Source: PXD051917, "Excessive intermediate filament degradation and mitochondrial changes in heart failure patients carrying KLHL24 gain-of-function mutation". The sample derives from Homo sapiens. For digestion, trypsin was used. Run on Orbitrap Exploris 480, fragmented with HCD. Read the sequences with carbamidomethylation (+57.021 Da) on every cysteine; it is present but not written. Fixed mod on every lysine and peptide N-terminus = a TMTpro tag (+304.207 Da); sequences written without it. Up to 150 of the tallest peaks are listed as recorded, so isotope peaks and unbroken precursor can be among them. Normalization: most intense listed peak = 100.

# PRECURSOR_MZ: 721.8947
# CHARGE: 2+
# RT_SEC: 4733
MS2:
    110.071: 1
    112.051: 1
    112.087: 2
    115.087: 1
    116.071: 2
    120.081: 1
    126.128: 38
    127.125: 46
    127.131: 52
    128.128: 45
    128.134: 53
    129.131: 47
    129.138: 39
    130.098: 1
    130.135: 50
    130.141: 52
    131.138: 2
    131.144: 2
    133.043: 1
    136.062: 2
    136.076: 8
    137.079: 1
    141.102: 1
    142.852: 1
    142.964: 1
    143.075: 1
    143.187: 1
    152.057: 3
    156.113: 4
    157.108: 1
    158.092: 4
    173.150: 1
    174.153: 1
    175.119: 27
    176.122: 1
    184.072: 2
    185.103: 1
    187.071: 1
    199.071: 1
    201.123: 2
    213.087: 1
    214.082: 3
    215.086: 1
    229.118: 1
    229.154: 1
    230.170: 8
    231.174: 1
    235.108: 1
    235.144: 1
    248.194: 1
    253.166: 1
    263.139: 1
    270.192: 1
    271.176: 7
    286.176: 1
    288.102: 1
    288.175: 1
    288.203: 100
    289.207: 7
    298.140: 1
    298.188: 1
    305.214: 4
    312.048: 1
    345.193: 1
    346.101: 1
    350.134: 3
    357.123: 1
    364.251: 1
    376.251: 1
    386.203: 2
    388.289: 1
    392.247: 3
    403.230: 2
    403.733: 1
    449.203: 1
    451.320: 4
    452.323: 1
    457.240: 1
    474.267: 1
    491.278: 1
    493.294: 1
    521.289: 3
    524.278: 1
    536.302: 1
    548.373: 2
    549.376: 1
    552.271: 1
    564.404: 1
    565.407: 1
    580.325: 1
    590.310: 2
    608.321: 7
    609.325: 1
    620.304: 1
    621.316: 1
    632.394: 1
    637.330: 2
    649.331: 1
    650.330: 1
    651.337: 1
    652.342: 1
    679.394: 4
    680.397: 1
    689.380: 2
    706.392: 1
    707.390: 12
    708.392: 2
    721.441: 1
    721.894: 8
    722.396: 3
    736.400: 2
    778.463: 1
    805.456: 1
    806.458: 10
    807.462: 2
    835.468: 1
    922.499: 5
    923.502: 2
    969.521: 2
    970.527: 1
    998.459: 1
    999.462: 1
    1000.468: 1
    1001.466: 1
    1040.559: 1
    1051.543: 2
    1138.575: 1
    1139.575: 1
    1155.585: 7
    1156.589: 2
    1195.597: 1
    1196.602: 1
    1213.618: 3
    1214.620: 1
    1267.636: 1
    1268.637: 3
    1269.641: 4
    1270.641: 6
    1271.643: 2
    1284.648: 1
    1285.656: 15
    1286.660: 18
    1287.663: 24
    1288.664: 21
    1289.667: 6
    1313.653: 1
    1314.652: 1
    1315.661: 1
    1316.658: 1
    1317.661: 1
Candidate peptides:
* SESVVYADIR (prob. 99%)
Molecular formula: C57[13C]7H104N14[15N]2O21
Theoretical neutral mass: 1441.7737 Da
Precursor mass error: +0.8 ppm
Share of listed intensity explained: 79%
Bond coverage: 9 of 9
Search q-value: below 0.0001
Protein match: Myelin protein zero-like protein 1 (MPZL1, O95297)
Residues: 258-267
Precursor neutral mass: 1441.775 Da
Order taken from the database: none
Ion assignments: 112.087 is immonium R-NH3, 126.128 is reporter, 127.125 is reporter, 127.131 is reporter, 128.128 is reporter, 128.134 is reporter, 129.131 is reporter, 129.138 is reporter, 130.135 is reporter, 130.141 is reporter, 131.138 is reporter, 131.144 is reporter, 136.076 is immonium Y, 137.079 is immonium Y iso1, 157.108 is y1-H2O, 158.092 is y1-NH3, 175.119 is y1, 176.122 is y1 iso1, 187.071 is int AD, 201.123 is int DI-CO, 229.118 is int DI, 235.108 is int YA, 235.144 is int VY-CO, 263.139 is int VY, 270.192 is y2-H2O, 271.176 is y2-NH3, 286.176 is int SVV, 288.203 is y2, 289.207 is y2 iso1, 305.214 is tag ion, 350.134 is int YAD, 364.251 is a1, 386.203 is y3-NH3, 392.247 is b1, 403.230 is y3, 449.203 is int VYAD, 457.240 is y4-NH3, 474.267 is y4, 493.294 is a2, 521.289 is b2, 580.325 is a3, 590.310 is b3-H2O, 608.321 is b3, 609.325 is b3 iso1, 620.304 is y5-NH3, 637.330 is y5, 679.394 is a4, 680.397 is a4 iso1, 689.380 is b4-H2O, 707.390 is b4, 708.392 is b4 iso1, 721.894 is parent^2+, 722.396 is parent^2+ iso1, 736.400 is y6, 778.463 is a5, 806.458 is b5, 807.462 is b5 iso1, 835.468 is y7, 922.499 is y8, 923.502 is y8 iso1, 969.521 is b6, 970.527 is b6 iso1, 1040.559 is b7, 1051.543 is y9, 1155.585 is b8, 1156.589 is b8 iso1